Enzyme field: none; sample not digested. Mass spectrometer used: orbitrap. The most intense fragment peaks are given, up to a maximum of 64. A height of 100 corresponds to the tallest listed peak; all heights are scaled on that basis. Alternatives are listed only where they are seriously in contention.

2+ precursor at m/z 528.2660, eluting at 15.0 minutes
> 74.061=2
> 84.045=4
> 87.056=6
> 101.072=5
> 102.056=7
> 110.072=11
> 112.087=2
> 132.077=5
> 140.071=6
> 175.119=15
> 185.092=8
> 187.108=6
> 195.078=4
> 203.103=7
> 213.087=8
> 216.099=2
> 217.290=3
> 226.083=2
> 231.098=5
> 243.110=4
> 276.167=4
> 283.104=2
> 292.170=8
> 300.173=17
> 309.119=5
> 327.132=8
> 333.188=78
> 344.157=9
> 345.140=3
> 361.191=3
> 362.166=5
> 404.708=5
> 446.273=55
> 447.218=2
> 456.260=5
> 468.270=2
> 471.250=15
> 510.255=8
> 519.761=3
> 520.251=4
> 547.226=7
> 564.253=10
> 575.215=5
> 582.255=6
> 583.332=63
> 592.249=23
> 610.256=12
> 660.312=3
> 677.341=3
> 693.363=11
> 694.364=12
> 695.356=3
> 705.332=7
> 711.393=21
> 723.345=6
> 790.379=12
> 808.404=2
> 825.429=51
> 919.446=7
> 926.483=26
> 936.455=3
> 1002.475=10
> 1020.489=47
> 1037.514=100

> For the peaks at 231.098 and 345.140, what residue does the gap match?
Delta = 114.042; match: asparagine (N) (residue mass 114.043).

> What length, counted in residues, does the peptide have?
The peptide has 9 residues.

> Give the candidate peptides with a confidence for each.
ETNQHIGTR, 99%

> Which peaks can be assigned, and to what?
* 333.188 = y3
* 583.332 = y5
* 446.273 = y4
* 825.429 = y7
* 926.483 = y8
* 592.249 = b5-18
* 711.393 = y6
* 175.119 = y1
* 610.256 = b5
* 694.364 = y6-17
* 110.072 = immonium H
* 344.157 = internal-TNQ
* 327.132 = b3-18
* 213.087 = b2-18
* 292.170 = y5^2+
* 203.103 = a2
* 705.332 = b6-18
* 102.056 = a1
* 723.345 = b6
* 87.056 = immonium N
* 101.072 = immonium Q
* 231.098 = b2
* 404.708 = y7-17^2+
* 243.110 = internal-NQ
* 276.167 = y2
* 84.045 = immonium E-18
* 345.140 = b3
* 112.087 = immonium R-17
* 216.099 = internal-TN
* 808.404 = y7-17
* 74.061 = immonium T

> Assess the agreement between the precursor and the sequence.
Calculation gives m/z 528.2651, hence an error of +1.8 ppm.

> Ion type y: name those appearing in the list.
y1, y2, y3, y4, y5, y6, y7 and y8.